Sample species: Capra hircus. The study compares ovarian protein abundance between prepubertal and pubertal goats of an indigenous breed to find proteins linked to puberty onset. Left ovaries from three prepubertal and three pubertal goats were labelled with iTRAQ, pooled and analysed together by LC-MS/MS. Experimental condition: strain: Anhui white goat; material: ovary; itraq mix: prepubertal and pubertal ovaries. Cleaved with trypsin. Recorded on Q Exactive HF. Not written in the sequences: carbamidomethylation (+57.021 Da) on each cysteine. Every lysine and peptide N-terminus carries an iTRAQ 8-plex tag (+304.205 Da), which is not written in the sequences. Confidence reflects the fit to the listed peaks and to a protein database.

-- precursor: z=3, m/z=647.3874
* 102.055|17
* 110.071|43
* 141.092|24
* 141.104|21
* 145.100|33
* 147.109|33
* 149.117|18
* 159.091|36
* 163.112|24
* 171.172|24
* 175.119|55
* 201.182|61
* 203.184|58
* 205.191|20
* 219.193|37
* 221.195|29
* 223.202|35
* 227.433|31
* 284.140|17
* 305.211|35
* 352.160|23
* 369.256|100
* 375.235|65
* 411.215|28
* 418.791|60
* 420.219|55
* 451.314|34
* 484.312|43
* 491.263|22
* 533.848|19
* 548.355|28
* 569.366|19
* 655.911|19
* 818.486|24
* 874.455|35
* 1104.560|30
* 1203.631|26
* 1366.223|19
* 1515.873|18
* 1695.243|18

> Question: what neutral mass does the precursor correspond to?
Taking the proton mass 1.00728 off the m/z and then multiplying by 3 gives 1939.140 Da.

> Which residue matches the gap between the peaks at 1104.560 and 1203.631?
The spacing comes out at 99.071. That corresponds to valine (V), residue mass 99.068.

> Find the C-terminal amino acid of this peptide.
Arginine [R].

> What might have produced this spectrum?
KVMVAEALDISR, probability 99%

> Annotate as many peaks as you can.
m/z 175.119: y1
m/z 375.235: y3
m/z 874.455: y8
m/z 1104.560: y10
m/z 1203.631: y11
m/z 369.256: b1++
m/z 418.791: b2++
m/z 484.312: b3++
m/z 533.848: b4++
m/z 569.366: b5++
m/z 102.055: immonium E
m/z 305.211: cleaved tag

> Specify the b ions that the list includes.
b1, b2, b3, b4 and b5.

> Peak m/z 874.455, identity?
What appears at m/z 874.455 is y8, namely the last 8 residues (AEALDISR), charge 1+.